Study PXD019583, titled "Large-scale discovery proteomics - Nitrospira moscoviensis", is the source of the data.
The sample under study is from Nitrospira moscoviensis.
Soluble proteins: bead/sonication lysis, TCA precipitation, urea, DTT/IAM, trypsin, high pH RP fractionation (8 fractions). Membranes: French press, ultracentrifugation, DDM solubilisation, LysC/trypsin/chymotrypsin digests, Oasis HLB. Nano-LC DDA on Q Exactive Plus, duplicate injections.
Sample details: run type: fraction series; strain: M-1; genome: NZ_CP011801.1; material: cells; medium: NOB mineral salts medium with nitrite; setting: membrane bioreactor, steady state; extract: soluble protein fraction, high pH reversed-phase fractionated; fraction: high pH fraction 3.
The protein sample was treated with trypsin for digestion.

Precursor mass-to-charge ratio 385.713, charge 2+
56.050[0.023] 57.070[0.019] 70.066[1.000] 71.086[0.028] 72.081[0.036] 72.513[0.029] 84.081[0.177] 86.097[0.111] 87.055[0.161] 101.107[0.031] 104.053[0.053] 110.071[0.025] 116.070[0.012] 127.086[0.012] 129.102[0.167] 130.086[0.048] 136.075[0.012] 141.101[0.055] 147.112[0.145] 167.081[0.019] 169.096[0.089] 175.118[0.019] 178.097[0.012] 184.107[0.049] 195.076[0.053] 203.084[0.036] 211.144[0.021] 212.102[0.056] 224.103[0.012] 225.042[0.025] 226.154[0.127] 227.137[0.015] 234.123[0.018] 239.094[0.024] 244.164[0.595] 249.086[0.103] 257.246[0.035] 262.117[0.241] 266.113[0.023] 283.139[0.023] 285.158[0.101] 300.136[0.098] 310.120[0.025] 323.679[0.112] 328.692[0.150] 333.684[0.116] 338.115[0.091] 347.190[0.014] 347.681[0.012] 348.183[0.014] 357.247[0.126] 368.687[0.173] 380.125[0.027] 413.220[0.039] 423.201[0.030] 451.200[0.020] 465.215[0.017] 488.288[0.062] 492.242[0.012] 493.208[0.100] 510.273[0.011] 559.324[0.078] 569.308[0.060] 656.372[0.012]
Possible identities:
  NPAMLPK (0.99)
PTMs: none
Formula: C34H59N9O9S
Monoisotopic mass: 769.4156 Da
Bonds covered: 6 of 6
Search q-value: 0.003
Protein's organism: Nitrospira moscoviensis
Precursor neutral mass: 769.411 Da
Specificity: one end was not made by the enzyme
Marked peaks:
m/z 70.066: immonium P
m/z 84.081: immonium K-NH3
m/z 86.097: immonium L/I
m/z 87.055: a1
m/z 101.107: immonium K
m/z 104.053: immonium M
m/z 129.102: y1-H2O
m/z 130.086: y1-NH3
m/z 141.101: internal PA-CO
m/z 147.112: y1
m/z 169.096: internal PA
m/z 184.107: a2
m/z 195.076: b2-NH3
m/z 203.084: internal AM
m/z 211.144: internal LP
m/z 212.102: b2
m/z 226.154: y2-H2O
m/z 227.137: y2-NH3
m/z 244.164: y2
m/z 266.113: b3-NH3
m/z 283.139: b3
m/z 300.136: internal PAM
m/z 328.692: y6 2+
m/z 357.247: y3
m/z 413.220: internal PAML
m/z 488.288: y4
m/z 510.273: internal PAMLP
m/z 559.324: y5
m/z 656.372: y6